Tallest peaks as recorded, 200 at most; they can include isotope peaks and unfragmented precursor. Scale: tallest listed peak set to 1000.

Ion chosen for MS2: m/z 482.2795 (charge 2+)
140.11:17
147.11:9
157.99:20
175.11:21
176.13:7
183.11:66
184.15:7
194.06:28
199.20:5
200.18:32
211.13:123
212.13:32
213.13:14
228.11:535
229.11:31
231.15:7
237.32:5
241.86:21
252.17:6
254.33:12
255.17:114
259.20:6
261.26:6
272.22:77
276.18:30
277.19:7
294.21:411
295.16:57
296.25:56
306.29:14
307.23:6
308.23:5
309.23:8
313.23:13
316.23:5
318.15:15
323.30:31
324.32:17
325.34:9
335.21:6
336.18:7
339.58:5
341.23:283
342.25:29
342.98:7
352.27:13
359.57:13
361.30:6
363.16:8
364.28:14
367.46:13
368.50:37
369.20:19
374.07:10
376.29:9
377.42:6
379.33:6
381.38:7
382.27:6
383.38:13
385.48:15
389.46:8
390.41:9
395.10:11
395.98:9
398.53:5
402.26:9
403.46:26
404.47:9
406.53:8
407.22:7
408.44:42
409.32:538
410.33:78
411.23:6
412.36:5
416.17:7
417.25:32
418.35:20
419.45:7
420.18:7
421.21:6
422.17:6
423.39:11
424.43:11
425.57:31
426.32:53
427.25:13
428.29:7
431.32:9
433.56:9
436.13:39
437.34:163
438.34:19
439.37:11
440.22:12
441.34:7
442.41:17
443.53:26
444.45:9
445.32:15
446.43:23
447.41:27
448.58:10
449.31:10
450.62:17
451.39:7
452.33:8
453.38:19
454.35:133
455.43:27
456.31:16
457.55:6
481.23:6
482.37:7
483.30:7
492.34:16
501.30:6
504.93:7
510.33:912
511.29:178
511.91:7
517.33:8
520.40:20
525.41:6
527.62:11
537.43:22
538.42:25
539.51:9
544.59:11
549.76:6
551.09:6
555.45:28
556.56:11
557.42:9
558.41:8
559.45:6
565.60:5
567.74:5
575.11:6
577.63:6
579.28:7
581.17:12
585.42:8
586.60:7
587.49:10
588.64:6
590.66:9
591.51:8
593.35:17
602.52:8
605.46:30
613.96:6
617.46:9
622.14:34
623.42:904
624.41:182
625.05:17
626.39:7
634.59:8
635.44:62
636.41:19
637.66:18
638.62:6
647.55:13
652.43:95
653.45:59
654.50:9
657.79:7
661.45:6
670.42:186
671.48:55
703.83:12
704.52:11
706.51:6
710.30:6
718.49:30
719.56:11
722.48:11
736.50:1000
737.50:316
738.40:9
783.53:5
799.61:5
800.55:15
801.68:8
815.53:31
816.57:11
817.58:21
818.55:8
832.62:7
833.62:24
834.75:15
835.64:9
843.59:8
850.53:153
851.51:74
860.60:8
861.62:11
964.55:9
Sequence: LNLLTDFK
Chance of being right: 99%
Elemental formula: C45H74N10O13
Monoisotopic mass: 962.5437 Da
Precursor error: +0.8 ppm
Cleavages seen: 7 of 7
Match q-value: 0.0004
From protein: Isoleucine--tRNA ligase (ileS, Q602B7)
Protein's organism: Mesomycoplasma hyopneumoniae
Order not shown by the fragments: none
Matched peaks: a(2) 200.18; b(2)-NH3 211.13; b(2) 228.11; y(2)-H2O 276.18; y(2) 294.21; b(3)-H2O 323.30; b(3) 341.23; y(3) 409.32; y(3) iso1 410.33; b(4)-NH3 437.34; b(4)-NH3 iso1 438.34; b(4) 454.35; b(4) iso1 455.43; y(4) 510.33; y(4) iso1 511.29; b(5)-H2O 537.43; b(5)-NH3 538.42; b(5)-NH3 iso1 539.51; b(5) 555.45; b(5) iso1 556.56; y(5)-H2O 605.46; y(5) 623.42; y(5) iso1 624.41; b(6)-H2O 652.43; b(6) 670.42; b(6) iso1 671.48; y(6)-H2O 718.49; y(6)-H2O iso1 719.56; y(6) 736.50; y(6) iso1 737.50; b(7) 817.58; b(7) iso1 818.55; y(7) 850.53; y(7) iso1 851.51

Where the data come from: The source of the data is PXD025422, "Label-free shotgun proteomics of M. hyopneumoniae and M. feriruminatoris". The study covers Mesomycoplasma hyopneumoniae 232 and Mycoplasma feriruminatoris. The sample: strain: 232; material: cells; medium: Hayflick medium without glucose with 0.5% sodium pyruvate; time: 48 h growth. Proteins were cut into peptides with trypsin. Acquired on LTQ Orbitrap Velos with CID. Low-resolution MS/MS; allow 0.5 m/z on fragment masses.